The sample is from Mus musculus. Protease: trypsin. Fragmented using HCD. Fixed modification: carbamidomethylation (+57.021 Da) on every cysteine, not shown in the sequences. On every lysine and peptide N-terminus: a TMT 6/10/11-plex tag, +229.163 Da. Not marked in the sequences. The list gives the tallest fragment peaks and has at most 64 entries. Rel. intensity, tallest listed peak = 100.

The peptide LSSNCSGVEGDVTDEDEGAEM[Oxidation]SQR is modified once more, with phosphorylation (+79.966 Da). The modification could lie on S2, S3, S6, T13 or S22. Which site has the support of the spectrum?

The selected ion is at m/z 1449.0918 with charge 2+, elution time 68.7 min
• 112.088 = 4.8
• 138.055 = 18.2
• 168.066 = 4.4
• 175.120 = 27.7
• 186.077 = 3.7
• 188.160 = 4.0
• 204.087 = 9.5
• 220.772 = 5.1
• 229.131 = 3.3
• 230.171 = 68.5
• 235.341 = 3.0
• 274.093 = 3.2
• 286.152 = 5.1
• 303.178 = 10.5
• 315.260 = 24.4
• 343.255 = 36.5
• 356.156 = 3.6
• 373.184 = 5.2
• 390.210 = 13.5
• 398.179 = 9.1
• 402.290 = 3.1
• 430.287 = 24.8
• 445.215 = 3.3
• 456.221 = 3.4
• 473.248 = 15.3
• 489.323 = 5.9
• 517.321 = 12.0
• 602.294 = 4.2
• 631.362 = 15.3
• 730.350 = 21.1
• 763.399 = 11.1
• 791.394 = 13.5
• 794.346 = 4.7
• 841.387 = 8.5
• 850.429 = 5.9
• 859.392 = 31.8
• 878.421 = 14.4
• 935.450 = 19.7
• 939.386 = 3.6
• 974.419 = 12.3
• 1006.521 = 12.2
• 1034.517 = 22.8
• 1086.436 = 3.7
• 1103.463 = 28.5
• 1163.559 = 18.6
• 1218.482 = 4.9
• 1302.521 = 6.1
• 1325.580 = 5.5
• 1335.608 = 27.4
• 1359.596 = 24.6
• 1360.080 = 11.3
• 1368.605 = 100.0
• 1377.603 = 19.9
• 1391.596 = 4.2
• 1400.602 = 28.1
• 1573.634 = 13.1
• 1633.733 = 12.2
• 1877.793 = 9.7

The modification sits at T13, so the peptide is LSSNCSGVEGDVT[Phospho]DEDEGAEM[Oxidation]SQR. Placement on T13 fits b7 at 935.450, b8 at 1034.517 and b11 at 1335.608; placement on S6 does not. The ions y3 at 390.210 and y7 at 794.346 fit T13 and not S22. The assignment to T13 agrees with b7 at 935.450, b8 at 1034.517 and b11 at 1335.608, while the assignment to S3 does not.

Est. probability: 0.99
Annotated peaks: imm. R-NH3 at 112.088, y1 at 175.120, intact tag at 230.171, y2-NH3 at 286.152, y2 at 303.178, a1 at 315.260, b1 at 343.255, y3-NH3 at 373.184, y3 at 390.210, a2 at 402.290, b2 at 430.287, y4-CH4SO at 473.248, a3 at 489.323, b3 at 517.321, y5-CH4SO at 602.294, b4 at 631.362, y7-CH4SO at 730.350, a5 at 763.399, b5 at 791.394, y7 at 794.346, a6 at 850.429, y8-CH4SO at 859.392, b6 at 878.421, b7 at 935.450, y9-CH4SO at 974.419, a8 at 1006.521, b8 at 1034.517, y10-CH4SO at 1103.463, b9 at 1163.559, y11-CH4SO at 1218.482, b11 at 1335.608